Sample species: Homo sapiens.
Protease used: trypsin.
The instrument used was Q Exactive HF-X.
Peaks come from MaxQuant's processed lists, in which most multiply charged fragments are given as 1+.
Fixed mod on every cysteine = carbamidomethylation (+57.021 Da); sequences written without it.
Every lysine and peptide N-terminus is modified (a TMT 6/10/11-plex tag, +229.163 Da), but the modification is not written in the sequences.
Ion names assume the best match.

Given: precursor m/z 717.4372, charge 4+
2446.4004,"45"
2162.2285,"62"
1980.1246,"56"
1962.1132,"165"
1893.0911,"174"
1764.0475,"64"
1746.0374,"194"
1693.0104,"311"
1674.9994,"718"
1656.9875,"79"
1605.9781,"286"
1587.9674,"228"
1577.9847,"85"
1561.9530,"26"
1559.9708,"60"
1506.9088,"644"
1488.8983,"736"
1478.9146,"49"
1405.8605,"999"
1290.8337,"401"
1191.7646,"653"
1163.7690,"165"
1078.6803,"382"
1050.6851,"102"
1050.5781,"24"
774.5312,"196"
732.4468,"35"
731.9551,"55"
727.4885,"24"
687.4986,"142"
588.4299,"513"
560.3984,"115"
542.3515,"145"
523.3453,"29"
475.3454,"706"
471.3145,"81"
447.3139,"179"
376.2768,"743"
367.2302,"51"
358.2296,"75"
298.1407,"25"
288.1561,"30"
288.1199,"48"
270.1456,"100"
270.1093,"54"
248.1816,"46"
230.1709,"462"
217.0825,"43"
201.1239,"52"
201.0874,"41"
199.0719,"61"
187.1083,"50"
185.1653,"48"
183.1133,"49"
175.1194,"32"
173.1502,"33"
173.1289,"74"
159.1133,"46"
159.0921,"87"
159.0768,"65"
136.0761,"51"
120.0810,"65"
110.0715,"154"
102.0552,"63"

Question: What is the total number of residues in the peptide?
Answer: Length: 21 residues.

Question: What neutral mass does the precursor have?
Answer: Neutral mass: 2865.720 Da; formula: (m/z − 1.00728) × 4.

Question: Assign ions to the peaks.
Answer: [(376.2768, "y1+ +K"), (475.3454, "y2+ +V"), (588.4299, "y3+ +L"), (687.4986, "y4+ +V"), (774.5312, "y5+ +S"), (367.2302, "b1+ +H"), (1078.6803, "b6+"), (1191.7646, "b7+ +I"), (1290.8337, "b8+ +V"), (1405.8605, "b9+ +D"), (1506.9088, "b10+ +T"), (1605.9781, "b11+ +V"), (1693.0104, "b12+ +S"), (1764.0475, "b13+ +A"), (1893.0911, "b14+ +E"), (1980.1246, "b15+ +S"), (1488.8983, "b10-H2O+"), (1587.9674, "b11-H2O+"), (1674.9994, "b12-H2O+"), (1746.0374, "b13-H2O+"), (1962.1132, "b15-H2O+"), (2162.2285, "b17-H2O+"), (1050.6851, "a6+"), (1163.7690, "a7+"), (1478.9146, "a10+"), (1577.9847, "a11+"), (159.0768, "internal SA"), (159.1133, "internal VS-CO"), (173.1289, "internal TV-CO"), (183.1133, "internal TV-H2O"), (187.1083, "internal VS"), (199.0719, "internal DT-H2O"), (201.0874, "internal AE"), (201.1239, "internal TV"), (217.0825, "internal DT"), (270.1093, "internal SAE-H2O"), (270.1456, "internal TVS-H2O"), (288.1199, "internal SAE"), (288.1561, "internal TVS"), (102.0552, "imm(E)"), (110.0715, "imm(H)"), (230.1709, "intact tag")]

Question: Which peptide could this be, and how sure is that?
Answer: HSKGPLIVDTVSAESLSVLVK [near certain]

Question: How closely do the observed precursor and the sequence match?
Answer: The computed m/z is 717.4360; the error is therefore +1.7 ppm.